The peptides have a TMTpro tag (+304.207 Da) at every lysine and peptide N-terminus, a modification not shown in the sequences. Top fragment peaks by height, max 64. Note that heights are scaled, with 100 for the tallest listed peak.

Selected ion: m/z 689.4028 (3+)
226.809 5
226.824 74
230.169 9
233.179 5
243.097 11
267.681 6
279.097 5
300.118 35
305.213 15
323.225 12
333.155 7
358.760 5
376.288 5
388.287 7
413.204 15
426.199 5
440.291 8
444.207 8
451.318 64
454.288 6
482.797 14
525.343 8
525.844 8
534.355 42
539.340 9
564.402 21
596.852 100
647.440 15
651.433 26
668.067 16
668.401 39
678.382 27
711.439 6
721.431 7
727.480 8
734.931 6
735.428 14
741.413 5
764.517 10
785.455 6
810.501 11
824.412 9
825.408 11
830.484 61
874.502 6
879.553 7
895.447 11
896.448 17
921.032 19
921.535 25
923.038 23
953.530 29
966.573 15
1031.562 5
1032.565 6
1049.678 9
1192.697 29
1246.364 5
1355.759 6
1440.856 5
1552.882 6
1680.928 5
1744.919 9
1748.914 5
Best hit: RVALYGIDYLM(+15.99)K
Certainty: 99%
Mods: oxidation on M11
Molecular formula: C83[13C]14H158N18[15N]4O24S
Precursor error: -1.2 ppm
Matched intensity: 41%
Measured neutral mass: 2065.187 Da
Order taken from the database: R1-Y5
Peak assignments: whole tag at 305.213, y1 at 451.318, b5++ at 454.288, b6++ at 482.797, y2-CH4SO at 534.355, b7++ at 539.340, b8++ at 596.852, y3-CH4SO at 647.440, parent-CH4SO+++ at 668.067, parent-CH4SO+++ isotope at 668.401, b9++ at 678.382, y3 at 711.439, b4-NH3 at 727.480, b10++ at 734.931, y4-CH4SO at 810.501, y4 at 874.502, b8 at 1192.697, b9 at 1355.759

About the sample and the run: The digesting enzyme was trypsin. Instrument for these spectra: Orbitrap Fusion Lumos.